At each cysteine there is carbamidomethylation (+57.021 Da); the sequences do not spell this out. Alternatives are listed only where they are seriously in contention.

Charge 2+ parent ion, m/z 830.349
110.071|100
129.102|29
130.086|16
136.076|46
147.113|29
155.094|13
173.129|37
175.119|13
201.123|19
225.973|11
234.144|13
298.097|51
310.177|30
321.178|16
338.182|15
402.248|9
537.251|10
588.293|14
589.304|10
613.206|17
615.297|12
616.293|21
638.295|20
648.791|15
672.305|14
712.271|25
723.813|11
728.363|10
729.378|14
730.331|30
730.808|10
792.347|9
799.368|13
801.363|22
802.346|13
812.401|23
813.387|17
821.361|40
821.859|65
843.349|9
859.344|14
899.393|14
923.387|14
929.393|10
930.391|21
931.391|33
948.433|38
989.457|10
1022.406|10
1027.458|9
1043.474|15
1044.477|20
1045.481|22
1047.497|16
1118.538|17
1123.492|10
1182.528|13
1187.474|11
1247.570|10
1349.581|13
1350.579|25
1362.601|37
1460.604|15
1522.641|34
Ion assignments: 147.113 y1; 234.144 y2; 321.178 y3; 537.251 y5; 638.295 y6; 801.363 y7; 948.433 y8; 1047.497 y9; 1118.538 y10; 1247.570 y11; 1362.601 y12; 1522.641 y13; 298.097 b2; 613.206 b5; 712.271 b6; 859.344 b7; 1022.406 b8; 129.102 y1-H2O; 130.086 y1-NH3; 110.071 imm(H); 136.076 imm(Y)
Candidate sequences:
#1 HCDEAVFYTSESSK [almost certain]
Mods: only the fixed ones | Molecular formula: C70H102N18O27S | Intensity explained: 43% | Cleavages seen: 12 of 13 | Protein match: C1GALT1 specific chaperone 1 (C1GALT1C1, A0A2U9C6Z0) | Taxon: Scophthalmus maximus

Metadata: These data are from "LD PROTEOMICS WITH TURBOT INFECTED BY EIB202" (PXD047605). In terms of species, the sample is from Scophthalmus maximus. Recorded for this sample: material: liver lipid droplets; time: 48 hours post-injection; treatment: PBS injection (control). The protease used was trypsin. Run on Q Exactive HF, fragmented with HCD.